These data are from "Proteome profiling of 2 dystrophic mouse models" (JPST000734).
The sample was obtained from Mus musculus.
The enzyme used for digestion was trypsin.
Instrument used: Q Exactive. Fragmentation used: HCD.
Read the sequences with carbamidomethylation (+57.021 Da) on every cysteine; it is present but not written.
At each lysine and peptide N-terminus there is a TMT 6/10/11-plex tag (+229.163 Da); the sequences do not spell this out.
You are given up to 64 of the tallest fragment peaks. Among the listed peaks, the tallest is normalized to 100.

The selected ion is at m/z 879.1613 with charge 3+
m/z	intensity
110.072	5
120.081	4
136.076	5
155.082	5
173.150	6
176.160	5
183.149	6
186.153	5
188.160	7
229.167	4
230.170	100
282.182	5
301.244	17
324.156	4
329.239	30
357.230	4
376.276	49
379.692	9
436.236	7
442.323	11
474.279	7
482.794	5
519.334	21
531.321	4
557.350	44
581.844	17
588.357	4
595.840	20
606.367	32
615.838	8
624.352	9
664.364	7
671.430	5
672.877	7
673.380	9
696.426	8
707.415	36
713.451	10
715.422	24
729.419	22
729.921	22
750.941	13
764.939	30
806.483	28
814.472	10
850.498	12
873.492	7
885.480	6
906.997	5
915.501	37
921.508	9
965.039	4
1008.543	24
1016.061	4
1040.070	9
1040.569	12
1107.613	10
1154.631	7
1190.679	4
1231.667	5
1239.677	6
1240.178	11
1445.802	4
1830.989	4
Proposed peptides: {"VLDRPGPPEGPLAVSDVTSE[Methyl]K": "fairly confident, 90%"}
Modifications: methylation on E20
Molecular formula: C111[13C]8H197N27[15N]2O37
Calculated monoisotopic mass: 2634.4634 Da
Precursor error: -0.5 ppm
Matched intensity: 81%
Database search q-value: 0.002
From protein: Titin (Ttn, A2ASS6)
Location: 23340-23360
Peak annotations: 230.17 -> cleaved tag, 376.28 -> y1, 557.35 -> b3, 915.50 -> b16++, 707.42 -> y4, 606.37 -> y3, 764.94 -> b13++, 329.24 -> b1, 806.48 -> y5, 1008.54 -> y7, 729.92 -> b12++ 13C, 729.42 -> b12++, 519.33 -> y2, 595.84 -> b9++, 301.24 -> a1, 1040.57 -> y18++ 13C, 850.50 -> b6-NH3, 442.32 -> b2, 814.47 -> b14++, 1107.61 -> y8, 713.45 -> b4, 624.35 -> b10++, 1040.07 -> y18++, 673.38 -> b11++ 13C, 921.51 -> y6, 696.43 -> b4-NH3, 615.84 -> b10-NH3++, 873.49 -> prec-NH3+++, 474.28 -> b7-NH3++, 672.88 -> b11++, 664.36 -> b11-NH3++, 155.08 -> int PG, 907.00 -> b16-NH3++, 482.79 -> b7++, 282.18 -> int PLA, 357.23 -> b4++, 1190.68 -> b9, 965.04 -> b17++, 1445.80 -> y12, 324.16 -> int PPE, 588.36 -> y3-H2O, 531.32 -> b8++